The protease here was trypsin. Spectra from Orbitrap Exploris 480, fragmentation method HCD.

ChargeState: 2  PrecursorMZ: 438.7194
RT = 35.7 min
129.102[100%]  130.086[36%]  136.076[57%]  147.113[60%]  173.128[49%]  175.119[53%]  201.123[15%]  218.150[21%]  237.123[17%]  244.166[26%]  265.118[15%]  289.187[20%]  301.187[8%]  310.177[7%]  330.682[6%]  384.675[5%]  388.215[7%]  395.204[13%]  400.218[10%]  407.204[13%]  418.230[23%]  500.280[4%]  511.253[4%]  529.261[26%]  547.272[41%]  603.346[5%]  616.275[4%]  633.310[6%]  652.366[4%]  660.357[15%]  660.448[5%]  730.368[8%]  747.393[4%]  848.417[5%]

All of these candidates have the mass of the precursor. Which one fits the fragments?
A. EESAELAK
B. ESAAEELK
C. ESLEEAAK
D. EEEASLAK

Pick C, ESLEEAAK. Ion types: b and y; matched: 3 for A, 4 for B, 8 for C and 3 for D.

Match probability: 0.99
Peak annotations:
129.10	y1-H2O
130.09	y1-NH3
147.11	y1
201.12	y2-NH3
218.15	y2
289.19	y3
330.68	y6(2+)
400.22	y4-H2O
418.23	y4
529.26	y5-H2O
547.27	y5
660.36	y6
730.37	y7-NH3
747.39	y7